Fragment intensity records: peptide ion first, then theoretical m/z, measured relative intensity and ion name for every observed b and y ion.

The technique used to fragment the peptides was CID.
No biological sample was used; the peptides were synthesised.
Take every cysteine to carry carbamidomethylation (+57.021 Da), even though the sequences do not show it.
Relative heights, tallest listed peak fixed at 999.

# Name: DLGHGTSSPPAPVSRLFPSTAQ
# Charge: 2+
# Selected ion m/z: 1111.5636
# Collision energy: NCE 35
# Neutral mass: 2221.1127
ProductMz RelativeIntensity assignment
406.193 10 y4
423.199 50 b4
480.220 40 b5
503.246 280 y5
581.268 90 b6
650.314 100 y6
668.300 40 b7
734.401 40 y14^2
755.332 200 b8
763.398 20 y7
786.910 20 b16^2
852.385 20 b9
860.444 270 b17^2
900.468 60 y18^2
908.971 50 b18^2
919.500 30 y8
952.487 60 b19^2
968.997 170 y19^2
997.508 130 y20^2
1003.010 140 b20^2
1006.532 130 y9
1020.474 250 b11
1038.529 500 b21^2
1054.050 390 y21^2
1202.653 400 y11
1216.596 60 b13
1273.690 50 y12
1303.628 20 b14
1370.743 90 y13
1459.729 30 b15
1467.795 999 y14
1554.828 180 y15
1572.813 110 b16
1641.859 120 y16
1719.881 569 b17
1742.907 60 y17
1799.929 160 y18
//

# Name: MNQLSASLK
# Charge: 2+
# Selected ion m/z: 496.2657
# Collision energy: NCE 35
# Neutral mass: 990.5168
ProductMz RelativeIntensity assignment
147.113 20 y1
246.091 310 b2
260.197 90 y2
347.229 140 y3
374.149 380 b3
418.266 150 y4
430.745 120 y8^2
487.233 999 b4
505.298 639 y5
574.265 40 b5
618.382 629 y6
645.302 30 b6
732.334 100 b7
746.441 909 y7
845.419 40 b8
860.484 330 y8
//

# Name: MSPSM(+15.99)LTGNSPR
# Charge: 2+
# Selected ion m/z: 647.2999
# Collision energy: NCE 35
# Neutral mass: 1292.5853
ProductMz RelativeIntensity assignment
272.172 60 y2
359.204 90 y3
372.704 10 y7^2
446.221 30 y8^2
473.247 50 y4
530.268 589 y5
538.264 999 y10^2
550.200 50 b5
581.780 100 y11^2
631.316 300 y6
663.284 50 b6
744.400 180 y7
764.332 80 b7
821.353 180 b8
891.435 20 y8
935.396 50 b9
978.467 10 y9
1022.428 110 b10
1075.520 40 y10
//

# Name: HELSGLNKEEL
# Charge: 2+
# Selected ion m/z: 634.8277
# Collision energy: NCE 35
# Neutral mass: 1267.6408
ProductMz RelativeIntensity assignment
261.145 10 y2
267.109 290 b2
380.193 90 b3
390.187 10 y3
440.238 20 b8^2
467.225 80 b4
501.777 40 y9^2
504.759 310 b9^2
518.282 80 y4
524.246 70 b5
569.280 999 b10^2
637.330 50 b6
745.409 30 y6
751.373 230 b7
802.430 90 y7
879.468 190 b8
889.463 240 y8
1002.547 420 y9
1008.511 50 b9
1131.589 140 y10
1137.553 20 b10
//

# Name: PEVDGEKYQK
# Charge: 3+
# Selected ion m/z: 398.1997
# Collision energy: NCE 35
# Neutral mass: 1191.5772
ProductMz RelativeIntensity assignment
147.113 40 y1
227.103 150 b2
275.171 50 y2
283.668 70 y4^2
326.171 70 b3
376.701 999 y6^2
378.182 50 b7^2
434.214 70 y7^2
438.235 150 y3
441.198 350 b4
459.714 20 b8^2
483.748 410 y8^2
498.219 30 b5
523.743 60 b9^2
548.269 390 y9^2
566.330 60 y4
627.262 60 b6
752.394 20 y6
755.357 10 b7
867.421 30 y7
//

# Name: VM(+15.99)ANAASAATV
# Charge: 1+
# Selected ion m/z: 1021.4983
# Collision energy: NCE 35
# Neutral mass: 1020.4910
ProductMz RelativeIntensity assignment
448.240 13 y5
503.228 53 b5
574.265 186 b6
590.314 53 y7
661.297 13 b7
704.357 67 y8
732.334 360 b8
775.394 240 y9
803.372 972 b9
904.419 999 b10
922.430 67 y10
//